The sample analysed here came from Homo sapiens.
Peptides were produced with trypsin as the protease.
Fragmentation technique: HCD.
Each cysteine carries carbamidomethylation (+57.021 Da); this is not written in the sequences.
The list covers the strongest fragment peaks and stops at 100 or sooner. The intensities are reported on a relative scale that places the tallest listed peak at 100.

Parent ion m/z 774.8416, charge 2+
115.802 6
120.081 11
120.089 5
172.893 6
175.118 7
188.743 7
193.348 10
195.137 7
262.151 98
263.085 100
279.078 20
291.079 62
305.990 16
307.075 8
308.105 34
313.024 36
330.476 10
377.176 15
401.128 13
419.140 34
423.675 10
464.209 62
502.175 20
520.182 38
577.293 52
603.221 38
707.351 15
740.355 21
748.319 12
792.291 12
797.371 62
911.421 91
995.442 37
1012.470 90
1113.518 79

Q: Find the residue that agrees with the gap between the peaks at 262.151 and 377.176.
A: Measured gap 115.025 versus residue mass 115.027: a match to aspartate (D).

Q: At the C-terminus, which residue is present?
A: Residue: arginine (R).

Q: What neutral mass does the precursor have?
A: The m/z less the proton mass (1.00728), all multiplied by 2, is 1547.669 Da.

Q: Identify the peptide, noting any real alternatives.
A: CFQTTNGYLSDSR (0.99)

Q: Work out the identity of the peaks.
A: 175.12 = y1 | 262.15 = y2 | 377.18 = y3 | 464.21 = y4 | 577.29 = y5 | 740.36 = y6 | 797.37 = y7 | 911.42 = y8 | 1012.47 = y9 | 1113.52 = y10 | 308.11 = b2 | 995.44 = y9-NH3 | 419.14 = b3-NH3 | 520.18 = b4-NH3 | 792.29 = b7-NH3 | 120.08 = F immonium

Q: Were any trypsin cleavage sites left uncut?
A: No missed cleavages.

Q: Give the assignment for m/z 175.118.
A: The m/z 175.118 peak is y1, meaning the last residue (R), charge 1+.

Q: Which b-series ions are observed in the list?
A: b2.

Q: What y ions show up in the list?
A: y1, y2, y3, y4, y5, y6, y7, y8, y9 and y10.